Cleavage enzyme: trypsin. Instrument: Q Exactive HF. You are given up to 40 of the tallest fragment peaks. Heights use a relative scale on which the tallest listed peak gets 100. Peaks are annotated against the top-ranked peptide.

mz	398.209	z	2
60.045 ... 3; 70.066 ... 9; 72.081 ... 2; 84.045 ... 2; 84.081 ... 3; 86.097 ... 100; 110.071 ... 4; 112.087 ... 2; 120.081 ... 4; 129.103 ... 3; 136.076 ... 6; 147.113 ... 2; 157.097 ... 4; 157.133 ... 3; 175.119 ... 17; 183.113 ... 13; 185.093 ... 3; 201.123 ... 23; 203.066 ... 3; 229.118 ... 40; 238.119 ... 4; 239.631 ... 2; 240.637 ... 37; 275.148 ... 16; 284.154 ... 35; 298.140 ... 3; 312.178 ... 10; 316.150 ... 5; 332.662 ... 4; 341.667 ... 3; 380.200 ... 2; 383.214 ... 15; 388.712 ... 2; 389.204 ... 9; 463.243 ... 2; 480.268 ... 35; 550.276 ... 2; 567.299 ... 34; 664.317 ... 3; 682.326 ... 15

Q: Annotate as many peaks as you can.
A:
175.119: y1 +R
312.178: y2 +H
383.214: y3 +A
480.268: y4 +P
240.637: y4 2+
567.299: y5 +S
284.154: y5 2+
682.326: y6 +D
341.667: y6 2+
229.118: b2 +LD
316.150: b3 +S
463.243: y4-NH3
550.276: y5-NH3
275.148: y5-H2O 2+
664.317: y6-H2O
332.662: y6-H2O 2+
298.140: b3-H2O
201.123: a2
389.204: p-H2O 2+
157.097: internal SP-CO
185.093: internal SP
203.066: internal DS
60.045: imm. S
70.066: imm. P
86.097: imm. L/I
110.071: imm. H
112.087: imm. R-NH3

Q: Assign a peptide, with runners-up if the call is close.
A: LDSPAHR - very strong

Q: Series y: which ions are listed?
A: y1, y2, y3, y4, y5 and y6.